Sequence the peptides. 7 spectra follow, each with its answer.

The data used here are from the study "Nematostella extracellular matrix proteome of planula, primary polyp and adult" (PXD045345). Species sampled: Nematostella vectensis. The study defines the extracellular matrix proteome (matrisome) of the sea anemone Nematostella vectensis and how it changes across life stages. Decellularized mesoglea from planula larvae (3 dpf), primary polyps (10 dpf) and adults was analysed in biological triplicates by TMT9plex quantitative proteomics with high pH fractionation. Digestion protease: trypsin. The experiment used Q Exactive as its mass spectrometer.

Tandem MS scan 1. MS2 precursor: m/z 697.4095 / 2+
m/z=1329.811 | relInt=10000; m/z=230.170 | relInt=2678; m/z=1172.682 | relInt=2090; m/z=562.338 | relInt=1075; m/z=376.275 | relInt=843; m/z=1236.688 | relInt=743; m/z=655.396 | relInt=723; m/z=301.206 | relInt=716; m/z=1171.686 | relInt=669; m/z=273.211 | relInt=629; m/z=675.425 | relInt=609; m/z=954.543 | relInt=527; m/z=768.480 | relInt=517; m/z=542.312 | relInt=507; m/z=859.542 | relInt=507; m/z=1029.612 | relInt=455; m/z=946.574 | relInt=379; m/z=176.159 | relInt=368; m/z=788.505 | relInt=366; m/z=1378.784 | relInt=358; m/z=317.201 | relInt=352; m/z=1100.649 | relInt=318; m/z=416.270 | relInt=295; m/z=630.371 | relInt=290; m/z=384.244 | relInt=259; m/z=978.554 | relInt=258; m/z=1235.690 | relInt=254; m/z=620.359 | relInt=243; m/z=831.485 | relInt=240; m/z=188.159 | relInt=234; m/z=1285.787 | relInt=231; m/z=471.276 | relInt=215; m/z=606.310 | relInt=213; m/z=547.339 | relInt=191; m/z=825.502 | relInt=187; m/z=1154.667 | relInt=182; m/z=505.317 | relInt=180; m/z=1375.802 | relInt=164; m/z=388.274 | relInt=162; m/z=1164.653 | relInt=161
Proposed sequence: [TMT6plex]-AM[Oxidation]SALLGEK[TMT6plex] - 99%
Molecular formula: C55[13C]8H110N12[15N]2O18S | Protein match: Failed axon connections homolog (NEMVEDRAFT_v1g98829, A7RZI7) | Taxon: Nematostella vectensis | Precursor neutral mass: 1392.804 Da | Order not fixed by the main ion series: none
Fragment ions:
230.170  whole tag
273.211  a1
301.206  b1
376.275  y1
384.244  b2-CH4SO
471.276  b3-CH4SO
505.317  y2
542.312  b4-CH4SO
562.338  y3
606.310  b4
655.396  b5-CH4SO
675.425  y4
768.480  b6-CH4SO
788.505  y5
825.502  b7-CH4SO
859.542  y6
946.574  y7
954.543  b8-CH4SO
1029.612  y8-CH4SO

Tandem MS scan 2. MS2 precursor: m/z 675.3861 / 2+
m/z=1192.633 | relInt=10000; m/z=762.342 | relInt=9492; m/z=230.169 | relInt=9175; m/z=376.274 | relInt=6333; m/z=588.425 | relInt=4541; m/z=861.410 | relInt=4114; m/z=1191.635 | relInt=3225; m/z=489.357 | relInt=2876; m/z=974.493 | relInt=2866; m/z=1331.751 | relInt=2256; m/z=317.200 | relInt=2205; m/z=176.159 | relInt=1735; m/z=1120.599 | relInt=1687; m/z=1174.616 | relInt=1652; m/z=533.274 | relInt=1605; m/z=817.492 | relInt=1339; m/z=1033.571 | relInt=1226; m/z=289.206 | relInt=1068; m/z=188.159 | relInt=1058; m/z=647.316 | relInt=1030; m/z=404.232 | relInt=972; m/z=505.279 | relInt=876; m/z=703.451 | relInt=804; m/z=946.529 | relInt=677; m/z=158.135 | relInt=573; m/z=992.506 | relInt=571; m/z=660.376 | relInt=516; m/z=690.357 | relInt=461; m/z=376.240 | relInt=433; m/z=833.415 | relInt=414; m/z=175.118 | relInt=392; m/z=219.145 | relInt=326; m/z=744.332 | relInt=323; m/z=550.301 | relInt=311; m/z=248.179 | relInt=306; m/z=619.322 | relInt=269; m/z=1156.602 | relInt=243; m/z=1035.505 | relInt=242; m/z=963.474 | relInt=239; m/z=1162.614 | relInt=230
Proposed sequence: [TMT6plex]-SSENDVIK[TMT6plex] - 99%
Molecular formula: C52[13C]8H102N12[15N]2O20 | Protein match: Uncharacterized protein (NEMVEDRAFT_v1g370, A7SXE4) | Taxon: Nematostella vectensis | Precursor neutral mass: 1348.758 Da | Order not fixed by the main ion series: none
Fragment ions:
230.169  whole tag
289.206  a1
317.200  b1
376.240  a2
376.274  y1
404.232  b2
489.357  y2
505.279  a3
533.274  b3
588.425  y3
619.322  a4
647.316  b4
703.451  y4
744.332  b5-H2O
762.342  b5
817.492  y5
833.415  a6
861.410  b6
946.529  y6
974.493  b7
1033.571  y7

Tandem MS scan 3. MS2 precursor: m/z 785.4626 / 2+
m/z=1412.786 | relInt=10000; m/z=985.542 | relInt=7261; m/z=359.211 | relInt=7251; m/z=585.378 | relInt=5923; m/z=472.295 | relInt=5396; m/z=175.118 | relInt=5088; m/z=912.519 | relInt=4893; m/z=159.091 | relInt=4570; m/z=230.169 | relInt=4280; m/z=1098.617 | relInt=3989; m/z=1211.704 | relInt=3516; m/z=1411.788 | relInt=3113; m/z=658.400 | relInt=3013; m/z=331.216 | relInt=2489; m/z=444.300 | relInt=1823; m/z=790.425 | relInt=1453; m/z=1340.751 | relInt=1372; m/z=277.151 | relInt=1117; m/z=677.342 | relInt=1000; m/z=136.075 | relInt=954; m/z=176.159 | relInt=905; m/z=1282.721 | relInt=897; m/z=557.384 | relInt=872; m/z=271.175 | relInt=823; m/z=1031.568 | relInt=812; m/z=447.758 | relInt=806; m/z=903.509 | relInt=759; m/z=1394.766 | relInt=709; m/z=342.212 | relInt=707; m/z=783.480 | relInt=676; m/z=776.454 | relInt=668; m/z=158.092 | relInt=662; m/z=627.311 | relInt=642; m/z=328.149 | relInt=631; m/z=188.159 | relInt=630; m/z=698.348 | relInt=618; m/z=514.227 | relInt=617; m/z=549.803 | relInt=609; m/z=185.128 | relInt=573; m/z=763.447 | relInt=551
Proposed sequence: [TMT6plex]-EILPTEWLAIR - 99%
Molecular formula: C71[13C]4H121N16[15N]O19 | Protein match: BTB domain-containing protein (NEMVEDRAFT_v1g169754, A7SEQ3) | Taxon: Nematostella vectensis | Precursor neutral mass: 1568.911 Da | Order not fixed by the main ion series: P4-T5, W7-A9
Fragment ions:
158.092  y1-NH3
159.091  W immonium
175.118  y1
185.128  LA internal
230.169  whole tag
271.175  y2-NH3
328.149  PTE internal
331.216  a1
342.212  y3-NH3
359.211  b1
444.300  a2
472.295  b2
514.227  PTEW internal
557.384  a3
585.378  b3
627.311  PTEWL internal
658.400  y5
698.348  PTEWLA internal
776.454  precursor-H2O++
783.480  b5
912.519  b6
985.542  y8
1282.721  b9

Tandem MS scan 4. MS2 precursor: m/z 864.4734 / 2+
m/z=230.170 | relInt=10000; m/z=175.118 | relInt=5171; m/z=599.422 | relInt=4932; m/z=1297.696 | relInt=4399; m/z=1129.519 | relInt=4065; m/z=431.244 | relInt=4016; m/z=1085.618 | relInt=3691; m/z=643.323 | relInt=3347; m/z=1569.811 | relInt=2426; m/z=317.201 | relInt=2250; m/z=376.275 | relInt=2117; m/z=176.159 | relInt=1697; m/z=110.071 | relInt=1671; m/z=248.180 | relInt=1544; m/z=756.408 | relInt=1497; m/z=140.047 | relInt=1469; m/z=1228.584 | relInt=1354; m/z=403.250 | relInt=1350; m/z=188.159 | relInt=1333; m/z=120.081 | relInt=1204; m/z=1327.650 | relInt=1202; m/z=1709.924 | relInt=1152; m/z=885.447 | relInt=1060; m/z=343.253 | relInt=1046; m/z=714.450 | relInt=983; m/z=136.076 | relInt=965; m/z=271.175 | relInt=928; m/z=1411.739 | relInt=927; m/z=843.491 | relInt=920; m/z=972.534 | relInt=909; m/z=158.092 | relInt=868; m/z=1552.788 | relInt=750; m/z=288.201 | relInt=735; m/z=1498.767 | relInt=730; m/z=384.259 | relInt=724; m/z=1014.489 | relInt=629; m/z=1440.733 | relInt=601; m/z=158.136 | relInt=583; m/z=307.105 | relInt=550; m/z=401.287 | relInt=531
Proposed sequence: [TMT6plex]-SNPDLEEDVVLIR - 99%
Molecular formula: C72[13C]4H127N18[15N]O26 | Protein match: AAA+ ATPase domain-containing protein (NEMVEDRAFT_v1g175144, A7SWW2) | Taxon: Nematostella vectensis | Precursor neutral mass: 1726.932 Da | Order not fixed by the main ion series: P3-D4
Fragment ions:
158.092  y1-NH3
175.118  y1
230.170  whole tag
271.175  y2-NH3
288.201  y2
317.201  b1
384.259  y3-NH3
401.287  y3
403.250  a2
431.244  b2
599.422  y5
643.323  b4
714.450  y6
756.408  b5
843.491  y7
885.447  b6
972.534  y8
1014.489  b7
1085.618  y9
1129.519  b8
1228.584  b9
1297.696  y11
1327.650  b10
1411.739  y12
1440.733  b11

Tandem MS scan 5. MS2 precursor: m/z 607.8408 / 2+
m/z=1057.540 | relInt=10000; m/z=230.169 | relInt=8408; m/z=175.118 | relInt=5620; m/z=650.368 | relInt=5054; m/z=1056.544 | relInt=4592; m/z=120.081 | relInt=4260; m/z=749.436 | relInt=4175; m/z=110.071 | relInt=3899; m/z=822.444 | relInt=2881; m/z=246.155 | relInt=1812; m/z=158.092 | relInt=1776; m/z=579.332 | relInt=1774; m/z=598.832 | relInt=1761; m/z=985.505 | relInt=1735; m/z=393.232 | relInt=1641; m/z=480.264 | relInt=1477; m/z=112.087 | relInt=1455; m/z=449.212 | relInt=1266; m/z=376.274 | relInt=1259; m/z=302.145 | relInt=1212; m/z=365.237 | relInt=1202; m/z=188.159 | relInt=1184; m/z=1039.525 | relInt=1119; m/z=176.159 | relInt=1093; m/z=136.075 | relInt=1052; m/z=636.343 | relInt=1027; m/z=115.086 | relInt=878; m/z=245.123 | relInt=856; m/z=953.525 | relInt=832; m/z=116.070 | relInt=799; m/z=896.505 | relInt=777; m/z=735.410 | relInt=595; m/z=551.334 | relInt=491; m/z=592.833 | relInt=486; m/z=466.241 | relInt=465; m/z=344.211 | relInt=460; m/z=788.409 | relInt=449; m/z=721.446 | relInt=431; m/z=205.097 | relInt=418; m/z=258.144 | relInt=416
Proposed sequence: [TMT6plex]-YSVAVFGSR - 99%
Molecular formula: C53[13C]4H88N13[15N]O15 | Protein match: VWFA domain-containing protein (NEMVEDRAFT_v1g207953, A7S7E3) | Taxon: Nematostella vectensis | Precursor neutral mass: 1213.667 Da | Order not fixed by the main ion series: none
Fragment ions:
112.087  R-NH3 immonium
120.081  F immonium
136.075  Y immonium
158.092  y1-NH3
175.118  y1
205.097  FG internal
230.169  whole tag
245.123  y2-NH3
258.144  SVA internal
302.145  y3-NH3
365.237  a1
393.232  b1
449.212  y4-NH3
466.241  y4
480.264  b2
551.334  a3
579.332  b3
598.832  precursor-H2O++
636.343  y6
650.368  b4
721.446  a5
735.410  y7
749.436  b5
822.444  y8
896.505  b6
953.525  b7

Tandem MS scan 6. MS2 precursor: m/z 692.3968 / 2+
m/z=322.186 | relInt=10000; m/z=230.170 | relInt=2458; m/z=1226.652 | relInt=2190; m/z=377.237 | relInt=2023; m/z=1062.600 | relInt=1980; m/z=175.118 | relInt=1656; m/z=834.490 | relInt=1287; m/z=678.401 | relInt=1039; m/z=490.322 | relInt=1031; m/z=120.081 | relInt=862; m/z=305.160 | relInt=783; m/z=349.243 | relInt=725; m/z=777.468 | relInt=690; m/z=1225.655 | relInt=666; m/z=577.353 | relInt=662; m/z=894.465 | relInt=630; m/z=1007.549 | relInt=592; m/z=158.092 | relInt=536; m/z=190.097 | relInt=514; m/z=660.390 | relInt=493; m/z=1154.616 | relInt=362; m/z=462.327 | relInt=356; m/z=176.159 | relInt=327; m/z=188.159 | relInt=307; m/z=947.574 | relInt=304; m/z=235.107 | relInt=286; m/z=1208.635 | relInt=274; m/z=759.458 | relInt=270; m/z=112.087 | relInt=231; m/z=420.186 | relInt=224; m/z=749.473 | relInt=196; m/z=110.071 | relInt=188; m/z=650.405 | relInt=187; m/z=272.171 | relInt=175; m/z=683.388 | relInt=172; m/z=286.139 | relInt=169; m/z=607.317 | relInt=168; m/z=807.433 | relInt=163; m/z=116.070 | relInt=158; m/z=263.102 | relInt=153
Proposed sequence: [TMT6plex]-FISTVGIDFR - 99%
Molecular formula: C62[13C]4H103N14[15N]O17 | Precursor neutral mass: 1382.779 Da | Order not fixed by the main ion series: none
Fragment ions:
112.087  R-NH3 immonium
120.081  F immonium
158.092  y1-NH3
175.118  y1
230.170  whole tag
235.107  DF-CO internal
263.102  DF internal
286.139  GID internal
305.160  y2-NH3
322.186  y2
349.243  a1
377.237  b1
420.186  y3-NH3
462.327  a2
490.322  b2
577.353  b3
607.317  y5
650.405  a4
660.390  b4-H2O
678.401  b4
683.388  precursor-H2O++
749.473  a5
759.458  b5-H2O
777.468  b5
807.433  y7
834.490  b6
894.465  y8
947.574  b7
1007.549  y9
1062.600  b8

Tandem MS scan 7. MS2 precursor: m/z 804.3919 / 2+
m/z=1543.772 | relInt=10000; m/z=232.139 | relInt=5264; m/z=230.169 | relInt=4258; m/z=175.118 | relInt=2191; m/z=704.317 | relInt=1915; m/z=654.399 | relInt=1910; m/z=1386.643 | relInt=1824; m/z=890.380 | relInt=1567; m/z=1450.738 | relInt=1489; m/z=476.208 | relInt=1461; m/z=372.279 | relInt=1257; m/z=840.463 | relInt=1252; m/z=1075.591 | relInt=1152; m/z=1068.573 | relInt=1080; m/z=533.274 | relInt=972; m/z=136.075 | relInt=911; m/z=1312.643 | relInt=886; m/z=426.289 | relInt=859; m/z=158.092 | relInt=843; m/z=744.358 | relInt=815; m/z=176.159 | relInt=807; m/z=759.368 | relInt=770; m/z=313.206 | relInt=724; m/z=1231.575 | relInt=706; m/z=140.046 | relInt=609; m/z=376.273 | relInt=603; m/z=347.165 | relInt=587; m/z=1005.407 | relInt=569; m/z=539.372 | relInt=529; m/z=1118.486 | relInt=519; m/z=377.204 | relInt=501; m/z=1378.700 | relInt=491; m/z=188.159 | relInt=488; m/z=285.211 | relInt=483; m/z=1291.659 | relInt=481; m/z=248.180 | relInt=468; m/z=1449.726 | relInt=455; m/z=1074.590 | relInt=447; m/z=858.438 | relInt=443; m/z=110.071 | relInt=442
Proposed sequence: [TMT6plex]-M[Oxidation]IIDADLDEDGR - 99%
Molecular formula: C63[13C]4H111N16[15N]O26S | Protein match: EF-hand domain-containing protein (NEMVEDRAFT_v1g236522, A7RPP0) | Taxon: Nematostella vectensis | Precursor neutral mass: 1606.769 Da | Order not fixed by the main ion series: A5-D6, L7-D8
Fragment ions:
158.092  y1-NH3
175.118  y1
230.169  whole tag
232.139  y2
347.165  y3
377.204  b1
426.289  b2-CH4SO
476.208  y4
539.372  b3-CH4SO
654.399  b4-CH4SO
704.317  y6
840.463  b6-CH4SO
890.380  y8
1005.407  y9
1068.573  b8-CH4SO
1118.486  y10
1231.575  y11
1312.643  b10-CH4SO